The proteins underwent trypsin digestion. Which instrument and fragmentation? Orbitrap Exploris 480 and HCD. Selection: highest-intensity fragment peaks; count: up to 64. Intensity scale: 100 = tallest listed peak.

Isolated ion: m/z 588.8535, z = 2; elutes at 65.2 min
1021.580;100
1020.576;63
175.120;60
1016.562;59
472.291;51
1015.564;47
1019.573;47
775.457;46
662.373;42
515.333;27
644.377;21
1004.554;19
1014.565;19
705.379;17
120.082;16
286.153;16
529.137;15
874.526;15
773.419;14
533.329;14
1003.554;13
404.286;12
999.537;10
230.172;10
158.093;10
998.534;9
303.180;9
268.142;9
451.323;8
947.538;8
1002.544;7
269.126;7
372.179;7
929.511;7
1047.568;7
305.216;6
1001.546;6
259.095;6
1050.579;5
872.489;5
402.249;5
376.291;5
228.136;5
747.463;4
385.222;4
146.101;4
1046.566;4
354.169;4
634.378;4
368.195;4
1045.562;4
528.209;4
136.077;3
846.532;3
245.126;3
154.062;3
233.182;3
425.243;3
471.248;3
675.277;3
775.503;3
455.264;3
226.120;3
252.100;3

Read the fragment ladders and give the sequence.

Neutral mass 1175.692 Da (precursor m/z 588.8535, 2+).

y-ion series, C-terminus onward, starting at 19.018 (water plus a proton):
y1 175.120: +156.102 = R
y2 303.180: +128.060 = Q
y3 402.249: +99.069 = V
y4 515.333: +113.084 = L/I
y5 644.377: +129.044 = E
y6 773.419: +129.042 = E
Remainder from the last y ion to MH+: 403.28 = V with the terminal +304.21

The b series is read from the N-terminus and starts from a proton (1.007):
b1 404.286: +403.279 = V with the terminal +304.21
b2 533.329: +129.043 = E
b3 662.373: +129.044 = E
b4 775.457: +113.084 = L/I
b5 874.526: +99.069 = V
Whole peptide (MH+, less water) minus the last b ion: 284.16 = possibly Q + R

The peptide that matches is (+304.21)-VEELVQR, with a calculated mass of 1175.683 Da. The masses do not tell L from I, so that choice is not read from the ladders.

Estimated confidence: 0.99
Fragment matches: 158.09 (y_1-NH3), 175.12 (y_1), 286.15 (y_2-NH3), 303.18 (y_2), 305.22 (intact tag), 354.17 (internal-EEL-H2O), 372.18 (internal-EEL), 376.29 (a_1), 385.22 (y_3-NH3), 402.25 (y_3), 404.29 (b_1), 471.25 (internal-EELV), 515.33 (y_4), 533.33 (b_2), 634.38 (a_3), 644.38 (y_5), 662.37 (b_3), 747.46 (a_4), 773.42 (y_6), 775.46 (b_4), 846.53 (a_5), 874.53 (b_5)